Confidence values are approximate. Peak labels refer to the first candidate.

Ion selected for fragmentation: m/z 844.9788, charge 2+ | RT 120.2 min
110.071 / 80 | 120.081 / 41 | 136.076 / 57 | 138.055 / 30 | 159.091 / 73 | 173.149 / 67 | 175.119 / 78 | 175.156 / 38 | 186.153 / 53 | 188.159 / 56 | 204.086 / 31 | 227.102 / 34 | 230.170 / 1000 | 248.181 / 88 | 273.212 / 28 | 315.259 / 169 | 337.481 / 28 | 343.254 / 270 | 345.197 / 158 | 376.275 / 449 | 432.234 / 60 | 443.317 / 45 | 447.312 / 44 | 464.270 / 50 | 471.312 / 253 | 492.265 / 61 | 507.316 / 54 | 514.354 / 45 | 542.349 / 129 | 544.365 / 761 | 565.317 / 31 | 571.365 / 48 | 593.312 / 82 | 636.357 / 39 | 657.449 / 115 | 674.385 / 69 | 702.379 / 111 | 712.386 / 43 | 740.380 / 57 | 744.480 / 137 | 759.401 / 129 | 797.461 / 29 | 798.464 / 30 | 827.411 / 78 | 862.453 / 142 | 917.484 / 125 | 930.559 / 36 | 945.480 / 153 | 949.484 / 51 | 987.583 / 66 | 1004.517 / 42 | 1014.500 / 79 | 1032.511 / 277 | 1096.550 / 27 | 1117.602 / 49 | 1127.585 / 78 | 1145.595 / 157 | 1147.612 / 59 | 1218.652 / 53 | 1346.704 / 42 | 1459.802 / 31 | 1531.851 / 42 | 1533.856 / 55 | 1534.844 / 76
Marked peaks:
376.28: y1
447.31: y2
544.37: y3
657.45: y4
744.48: y5
930.56: y6
987.58: y7
1147.61: y8
1218.65: y9
1346.70: y10
343.25: b1
471.31: b2
542.35: b3
702.38: b4
759.40: b5
945.48: b6
1032.51: b7
1145.60: b8
1014.50: b7-H2O
1127.59: b8-H2O
315.26: a1
443.32: a2
514.35: a3
674.39: a4
917.48: a6
1004.52: a7
1117.60: a8
159.09: immonium W
230.17: intact tag
Possible identities: {"[TMT6plex]-LQAC[Carbamidomethyl]GWSLPAK[TMT6plex]": "99%"}
Theoretical neutral mass: 1687.9485 Da | Precursor error: -3.3 ppm | Share of listed intensity explained: 72% | Residues whose order the peaks leave open: none

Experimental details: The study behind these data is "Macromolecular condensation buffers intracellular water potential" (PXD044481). Source organism: Mus musculus. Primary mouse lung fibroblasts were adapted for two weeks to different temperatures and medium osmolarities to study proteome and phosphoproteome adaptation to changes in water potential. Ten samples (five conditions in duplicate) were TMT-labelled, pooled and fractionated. Experimental condition: material: primary lung fibroblasts; tmt channels: control, hypoosmotic, hyperosmotic, low temperature, high temperature (duplicates) mixed in one run. Enzyme: trypsin. Which instrument and fragmentation? Q Exactive and HCD.